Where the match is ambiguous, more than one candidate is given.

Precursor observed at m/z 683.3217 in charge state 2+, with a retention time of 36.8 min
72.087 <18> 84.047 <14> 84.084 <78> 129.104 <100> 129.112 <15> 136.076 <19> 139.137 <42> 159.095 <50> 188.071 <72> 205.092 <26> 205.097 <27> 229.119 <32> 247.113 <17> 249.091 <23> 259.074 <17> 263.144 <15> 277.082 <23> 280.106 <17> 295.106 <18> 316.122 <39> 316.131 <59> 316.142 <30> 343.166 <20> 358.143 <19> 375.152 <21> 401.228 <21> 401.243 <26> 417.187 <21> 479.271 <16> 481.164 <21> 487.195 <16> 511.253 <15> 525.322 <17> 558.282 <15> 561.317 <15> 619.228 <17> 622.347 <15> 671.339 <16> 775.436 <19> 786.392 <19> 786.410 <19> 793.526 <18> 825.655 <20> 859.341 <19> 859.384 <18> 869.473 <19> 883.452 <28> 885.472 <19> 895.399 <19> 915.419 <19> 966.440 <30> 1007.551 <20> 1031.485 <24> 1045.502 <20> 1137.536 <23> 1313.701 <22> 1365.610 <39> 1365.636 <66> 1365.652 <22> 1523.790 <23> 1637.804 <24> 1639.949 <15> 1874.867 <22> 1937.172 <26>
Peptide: VEKSVNEVM[Oxidation]EW (probable)
Chemical formula: C59H92N14O21S
Precursor error: +0.5 ppm
Bonds covered: 4 of 10
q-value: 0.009
Source protein: Heat shock protein 105 kDa (HSPH1, Q92598)
Position in protein: 751-761
Species: Homo sapiens
Residues the ladder does not order: V1-E2, K3-E7, M9-E10
Fragment ions:
  205.097 y(1)
  229.119 b(2)
  316.131 y(2)-H2O
  786.392 b(7)
  885.472 b(8)
  1137.536 y(9)
  1365.636 p

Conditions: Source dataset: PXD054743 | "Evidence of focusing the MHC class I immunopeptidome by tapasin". Taxon: Homo sapiens. Sample details: strain: LCL 721.220; material: B-lymphoblast cell line; genotype: HLA-B*44:02 with tapasin; extract: MHC class I immunoaffinity purified peptides, acid eluted; fraction: 1. Take into account that no protease digestion was applied to these peptides. Instrument for these spectra: TripleTOF 5600.